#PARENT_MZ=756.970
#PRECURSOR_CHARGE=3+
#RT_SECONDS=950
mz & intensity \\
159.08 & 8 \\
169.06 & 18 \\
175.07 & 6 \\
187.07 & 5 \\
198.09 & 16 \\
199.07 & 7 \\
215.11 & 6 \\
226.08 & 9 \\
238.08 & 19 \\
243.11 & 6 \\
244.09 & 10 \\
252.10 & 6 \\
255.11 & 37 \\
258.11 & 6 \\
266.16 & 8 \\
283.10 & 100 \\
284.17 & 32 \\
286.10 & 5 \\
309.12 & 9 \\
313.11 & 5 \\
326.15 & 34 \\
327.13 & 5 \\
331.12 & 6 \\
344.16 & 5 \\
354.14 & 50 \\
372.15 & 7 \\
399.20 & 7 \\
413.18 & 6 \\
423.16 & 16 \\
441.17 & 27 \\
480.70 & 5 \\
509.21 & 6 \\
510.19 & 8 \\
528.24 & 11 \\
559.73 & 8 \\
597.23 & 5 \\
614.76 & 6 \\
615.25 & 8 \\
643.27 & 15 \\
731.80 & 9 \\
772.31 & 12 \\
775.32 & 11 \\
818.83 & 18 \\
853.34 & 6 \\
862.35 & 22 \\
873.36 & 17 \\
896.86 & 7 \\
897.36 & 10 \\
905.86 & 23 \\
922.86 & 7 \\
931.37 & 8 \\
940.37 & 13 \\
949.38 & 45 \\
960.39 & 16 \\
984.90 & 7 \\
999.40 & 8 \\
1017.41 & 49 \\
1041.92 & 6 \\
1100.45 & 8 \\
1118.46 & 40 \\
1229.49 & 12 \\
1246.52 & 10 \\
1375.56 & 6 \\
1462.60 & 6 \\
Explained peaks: b4-H2O = 283.10, b5-H2O = 354.14, y9 = 1017.41, y18++ = 949.38, y10 = 1118.46, y2 = 284.17, b6-H2O = 441.17, y17++ = 905.86, y16++ = 862.35, b2-H2O = 169.06, y15++ = 818.83, y7 = 873.36, y8 = 960.39, y5 = 643.27, y18-H2O++ = 940.37, y6 = 772.31, y11-NH3 = 1229.49, y14++ = 775.32, y4 = 528.24, b3 = 244.09, y11 = 1246.52, y17-NH3++ = 897.36, y13++ = 731.80, b3-H2O = 226.08, y2-H2O = 266.16, y11-NH3++ = 615.25, a2 = 159.08, y9-H2O = 999.40, y10-H2O = 1100.45, y10++ = 559.73, b5 = 372.15, y17-H2O++ = 896.86, y3 = 399.20, y19++ = 984.90, y13 = 1462.60, y16-H2O++ = 853.34, y11-H2O++ = 614.76, y9++ = 509.21, y12 = 1375.56, int. GGGA = 243.11, int. SS = 175.07, y21++ = 1041.92, int. EQ = 258.11, a5 = 344.16, b2 = 187.07, y8++ = 480.70
First choice: EGGGASSSSSSEQTGSTEDEDHK
Assignment confidence: 0.99
Other candidates: none
Modifications: none
Calculated mass: 2267.8898 Da
Share of listed intensity explained: 78%
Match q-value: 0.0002
Protein: Uncharacterized protein (PLOB_00031829, A0ABN8NWW7)
Position in protein: 667-689
Measured neutral mass: 2267.888 Da
Order not fixed by the main ion series: E1-G2, H22-K23

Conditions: Sample species: Porites lobata. Reciprocal transplant experiment with lobe coral colonies from a polluted nearshore site and a less polluted offshore site, testing whether the populations are locally adapted. Fragments of three colonies per population were back- or cross-transplanted for 30 days (4 origin-by-site treatments) and the coral host proteome was compared. Experimental condition: material: coral fragment; extract: host S9 post-mitochondrial protein fraction, tryptic digest. The peptides result from digestion with trypsin. Fragmentation was carried out by HCD, with Q Exactive as the instrument.